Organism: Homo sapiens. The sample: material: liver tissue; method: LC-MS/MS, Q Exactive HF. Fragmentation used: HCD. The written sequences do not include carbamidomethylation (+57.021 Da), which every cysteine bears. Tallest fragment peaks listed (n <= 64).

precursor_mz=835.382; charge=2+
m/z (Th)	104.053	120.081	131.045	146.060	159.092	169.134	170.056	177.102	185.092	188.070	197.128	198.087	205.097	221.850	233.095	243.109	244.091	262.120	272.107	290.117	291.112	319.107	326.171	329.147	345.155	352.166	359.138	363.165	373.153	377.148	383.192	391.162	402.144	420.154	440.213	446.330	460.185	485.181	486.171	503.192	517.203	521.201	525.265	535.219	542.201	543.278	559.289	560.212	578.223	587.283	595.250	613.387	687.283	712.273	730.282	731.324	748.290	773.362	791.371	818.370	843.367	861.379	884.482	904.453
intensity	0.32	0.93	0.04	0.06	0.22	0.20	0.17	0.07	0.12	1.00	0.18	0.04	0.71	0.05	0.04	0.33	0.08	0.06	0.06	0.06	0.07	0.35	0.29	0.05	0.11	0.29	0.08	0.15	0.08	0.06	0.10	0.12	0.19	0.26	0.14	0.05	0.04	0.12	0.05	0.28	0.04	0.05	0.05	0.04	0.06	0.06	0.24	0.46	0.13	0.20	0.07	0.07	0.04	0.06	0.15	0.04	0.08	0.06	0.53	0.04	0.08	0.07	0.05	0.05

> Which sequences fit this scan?
1. [Carbamyl]-SGMTTGSTLPVEGGFW	high, 99%

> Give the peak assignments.
104.05 -> imm(M) | 120.08 -> imm(F) | 131.05 -> b1 | 159.09 -> imm(W) | 169.13 -> PV-CO internal | 170.06 -> b2-H2O | 197.13 -> PV internal | 205.10 -> y1 | 233.10 -> MT internal | 244.09 -> EGG internal | 262.12 -> GGF internal | 272.11 -> GMT-H2O internal | 290.12 -> GMT internal | 291.11 -> a3 | 319.11 -> b3 | 326.17 -> PVE internal | 352.17 -> y2 | 383.19 -> PVEG internal | 391.16 -> GMTT internal | 402.14 -> b4-H2O | 420.15 -> b4 | 440.21 -> PVEGG internal | 503.19 -> b5-H2O | 521.20 -> b5 | 560.21 -> b6-H2O | 578.22 -> b6 | 587.28 -> PVEGGF internal | 595.25 -> y5 | 748.29 -> b8-H2O | 773.36 -> y7-H2O | 791.37 -> y7 | 861.38 -> b9-H2O | 904.45 -> y8

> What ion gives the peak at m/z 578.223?
At m/z 578.223: b6, corresponding to the first 6 residues (SGMTTG), charge 1+.

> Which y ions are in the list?
y1, y2, y5, y7 and y8.